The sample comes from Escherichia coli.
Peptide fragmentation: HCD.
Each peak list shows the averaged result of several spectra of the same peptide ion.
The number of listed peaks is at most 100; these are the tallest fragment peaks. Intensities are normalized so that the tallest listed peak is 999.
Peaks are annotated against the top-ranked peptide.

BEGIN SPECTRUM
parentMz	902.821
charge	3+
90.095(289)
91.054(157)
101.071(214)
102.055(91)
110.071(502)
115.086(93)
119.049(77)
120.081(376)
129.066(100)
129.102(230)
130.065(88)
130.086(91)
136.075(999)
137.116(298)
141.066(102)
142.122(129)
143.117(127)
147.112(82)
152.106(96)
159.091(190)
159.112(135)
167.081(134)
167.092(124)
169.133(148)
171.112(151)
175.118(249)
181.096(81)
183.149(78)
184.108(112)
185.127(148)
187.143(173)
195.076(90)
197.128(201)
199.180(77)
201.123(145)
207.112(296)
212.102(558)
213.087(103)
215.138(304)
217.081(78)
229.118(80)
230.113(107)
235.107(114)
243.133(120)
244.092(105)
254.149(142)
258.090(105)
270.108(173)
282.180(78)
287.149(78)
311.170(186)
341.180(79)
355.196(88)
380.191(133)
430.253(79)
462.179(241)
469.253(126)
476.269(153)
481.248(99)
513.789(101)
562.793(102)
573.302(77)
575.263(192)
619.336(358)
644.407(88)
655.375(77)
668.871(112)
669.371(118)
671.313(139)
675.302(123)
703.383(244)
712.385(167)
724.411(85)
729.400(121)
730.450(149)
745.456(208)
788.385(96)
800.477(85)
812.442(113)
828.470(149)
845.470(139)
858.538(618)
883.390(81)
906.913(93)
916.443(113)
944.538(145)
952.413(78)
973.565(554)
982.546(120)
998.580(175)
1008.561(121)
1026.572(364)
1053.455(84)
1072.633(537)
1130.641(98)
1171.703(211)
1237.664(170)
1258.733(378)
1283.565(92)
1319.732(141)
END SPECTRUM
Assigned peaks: immonium E at 102.055 | immonium F at 120.081 | y(1)-H2O at 129.102 | y(1)-NH3 at 130.086 | y(1) at 147.112 | a(2) at 187.143 | b(2)-H2O at 197.128 | b(2) at 215.138 | b(3)-H2O at 254.149 | internal PNV at 311.170 | y(5) at 644.407 | y(6) at 745.456 | y(21)+++ at 812.442 | y(7) at 858.538 | b(17)-NH3++ at 916.443 | y(8) at 973.565 | y(9) at 1072.633 | y(10) at 1171.703 | y(22)-H2O++ at 1237.664 | y(11) at 1258.733
Match: LTGM[Dioxidation]AFR[Dioxidation]VPTPNVSVVDLTVRLEK
Est. probability: 90%
Lower-ranked matches: none in contention
Modified residues: dioxidation on M4 and dioxidation on R7
Chemical formula: C118H200N32O38S
Monoisotopic mass: 2705.4422 Da
Explained intensity: 28%
Protein: Glyceraldehyde-3-phosphate dehydrogenase A (gapA, P0A9B2)
Residues: 226-249
Species: Escherichia coli
Order not shown by the fragments: L1-T2, M4-V13, V20-E23